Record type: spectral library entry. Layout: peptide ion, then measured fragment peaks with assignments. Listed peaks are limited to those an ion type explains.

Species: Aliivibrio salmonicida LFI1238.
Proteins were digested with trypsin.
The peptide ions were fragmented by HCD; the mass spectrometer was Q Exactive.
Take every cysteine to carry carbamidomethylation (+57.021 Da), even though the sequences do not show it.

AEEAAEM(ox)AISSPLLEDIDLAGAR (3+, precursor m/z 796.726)
173.09, Intensität 20 a2;
175.12, Intensität 35 y1;
201.09, Intensität 39 b2;
246.16, Intensität 9 y2;
254.11, Intensität 9 internal EAA-H2O;
272.12, Intensität 9 internal EAA;
286.15, Intensität 7 y3-NH3;
298.18, Intensität 9 internal SPL;
303.18, Intensität 38 y3;
324.23, Intensität 14 internal PLL;
330.11, Intensität 13 internal AEM(ox)-H2O;
330.13, Intensität 19 b3;
332.16, Intensität 7 internal M(ox)AI;
348.12, Intensität 21 internal AEM(ox);
358.16, Intensität 11 internal LED;
374.21, Intensität 42 y4;
383.16, Intensität 9 b4-H2O;
385.21, Intensität 7 internal ISSP;
401.17, Intensität 12 b4;
419.16, Intensität 18 internal AAEM(ox);
444.21, Intensität 7 a5;
453.27, Intensität 8 internal PLLE;
472.21, Intensität 8 b5;
487.30, Intensität 83 y5;
568.30, Intensität 17 internal PLLED;
601.24, Intensität 12 b6;
641.85, Intensität 15 y12²⁺;
715.41, Intensität 55 y7;
748.28, Intensität 17 b7;
819.32, Intensität 40 b8;
830.44, Intensität 88 y8;
932.40, Intensität 25 b9;
941.47, Intensität 14 y9-H2O;
959.48, Intensität 100 y9;
1072.56, Intensität 61 y10;
1088.46, Intensität 8 b11-H2O;
1185.65, Intensität 15 y11;
1282.70, Intensität 27 y12;
1456.77, Intensität 13 y14
Estimated probability: 0.99

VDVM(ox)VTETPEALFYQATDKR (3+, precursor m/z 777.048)
171.11, Intensität 7 internal TP-CO;
173.13, Intensität 8 internal VT-CO;
175.12, Intensität 25 y1;
183.11, Intensität 12 internal VT-H2O;
187.11, Intensität 16 a2;
199.11, Intensität 12 internal TP;
201.12, Intensität 12 internal VT;
203.10, Intensität 8 internal TE-CO;
213.09, Intensität 7 internal TE-H2O;
215.10, Intensität 32 b2;
219.12, Intensität 24 internal VM(ox)-CO;
227.10, Intensität 24 internal PE;
231.10, Intensität 19 internal TE;
247.11, Intensität 41 internal VM(ox);
280.13, Intensität 4 internal PEA-H2O;
286.17, Intensität 4 a3;
292.13, Intensität 6 internal YQ;
296.16, Intensität 5 b3-H2O;
298.14, Intensität 38 internal PEA;
303.21, Intensität 100 y2;
310.14, Intensität 4 internal ETP-H2O;
314.17, Intensität 33 b3;
328.15, Intensität 4 internal ETP;
330.15, Intensität 6 internal M(ox)VT-H2O;
332.15, Intensität 12 internal TET;
346.18, Intensität 9 internal VM(ox)V;
348.16, Intensität 7 internal M(ox)VT;
362.14, Intensität 29 internal DVM(ox);
397.21, Intensität 7 b4-CH4SO;
399.19, Intensität 5 internal TPEA;
411.22, Intensität 8 internal PEAL;
418.24, Intensität 6 y3;
461.21, Intensität 36 b4;
514.76, Intensität 4 y8²⁺;
515.26, Intensität 4 y8²⁺+i;
519.29, Intensität 11 y4;
532.28, Intensität 4 a5;
558.29, Intensität 4 internal PEALF;
560.27, Intensität 7 b5;
571.31, Intensität 4 y9²⁺;
590.33, Intensität 25 y5;
606.82, Intensität 6 y10²⁺;
701.36, Intensität 6 y6-NH3;
718.38, Intensität 24 y6;
719.87, Intensität 43 y12²⁺;
770.39, Intensität 18 y13²⁺;
834.91, Intensität 5 y14²⁺;
876.44, Intensität 4 y15-H2O²⁺;
881.45, Intensität 50 y7;
885.44, Intensität 21 y15²⁺;
934.97, Intensität 11 y16²⁺;
935.47, Intensität 14 y16²⁺+i;
1028.52, Intensität 53 y8;
1053.51, Intensität 11 b10-CH4SO;
1141.60, Intensität 25 y9;
1212.64, Intensität 16 y10;
1341.68, Intensität 7 y11;
1438.73, Intensität 51 y12;
1539.78, Intensität 7 y13;
1769.87, Intensität 4 y15
Estimated probability: 0.99

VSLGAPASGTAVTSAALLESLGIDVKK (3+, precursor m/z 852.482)
183.11, Intensität 8 internal SL-H2O;
185.13, Intensität 9 internal AL;
187.11, Intensität 38 b2;
201.12, Intensität 30 internal SL;
226.12, Intensität 35 internal GAP;
227.18, Intensität 8 internal LL;
228.17, Intensität 10 internal VK;
238.12, Intensität 9 internal PAS-H2O;
240.13, Intensität 28 internal APA;
242.15, Intensität 16 internal LGA;
256.13, Intensität 26 internal PAS;
258.14, Intensität 93 internal SLG;
275.21, Intensität 30 y2;
282.18, Intensität 27 b3-H2O;
286.14, Intensität 15 internal GID;
297.16, Intensität 34 internal GAPA;
313.15, Intensität 17 internal PASG;
317.15, Intensität 12 internal ASGT;
329.18, Intensität 92 internal SLGA;
339.20, Intensität 8 b4-H2O;
357.21, Intensität 23 b4;
374.28, Intensität 34 y3;
400.25, Intensität 34 a5;
410.24, Intensität 26 b5-H2O;
414.20, Intensität 16 internal PASGT;
428.25, Intensität 31 b5;
485.24, Intensität 41 internal PASGTA;
489.30, Intensität 33 y4;
602.39, Intensität 10 y5;
659.41, Intensität 49 y6;
772.49, Intensität 16 y7;
859.52, Intensität 48 y8;
937.03, Intensität 8 y19²⁺;
937.54, Intensität 11 y19²⁺+i;
970.56, Intensität 10 y9-H2O;
980.55, Intensität 20 y20²⁺;
988.57, Intensität 49 y9;
1016.07, Intensität 10 y21²⁺;
1055.59, Intensität 19 y22-H2O²⁺;
1064.60, Intensität 100 y22²⁺;
1101.65, Intensität 52 y10;
1214.74, Intensität 36 y11;
1285.77, Intensität 41 y12;
1356.81, Intensität 25 y13;
1443.84, Intensität 39 y14;
1544.89, Intensität 78 y15;
1643.96, Intensität 28 y16;
1714.99, Intensität 17 y17
Estimated probability: 0.99

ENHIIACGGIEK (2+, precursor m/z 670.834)
102.06, Intensität 4 a1;
110.07, Intensität 100 immonium H;
129.10, Intensität 61 y1-H2O;
130.09, Intensität 17 y1-NH3;
133.04, Intensität 3 immonium C(cam);
143.12, Intensität 14 internal GI-CO;
147.11, Intensität 29 y1;
171.11, Intensität 5 internal GI;
223.16, Intensität 15 internal HI-CO;
251.15, Intensität 15 internal HI;
252.11, Intensität 6 internal NH;
258.14, Intensität 24 y2-H2O;
276.16, Intensität 5 y2;
346.12, Intensität 5 internal ACGG;
363.14, Intensität 42 b3-H2O;
364.13, Intensität 19 b3-NH3;
381.15, Intensität 67 b3;
476.23, Intensität 6 b4-H2O;
494.24, Intensität 19 b4;
503.28, Intensität 16 y5;
549.29, Intensität 27 y10²⁺;
607.32, Intensität 5 b5;
661.83, Intensität 8 parent-H2O²⁺;
663.32, Intensität 17 y6;
734.35, Intensität 23 y7;
847.43, Intensität 53 y8;
960.52, Intensität 28 y9
Estimated probability: 0.99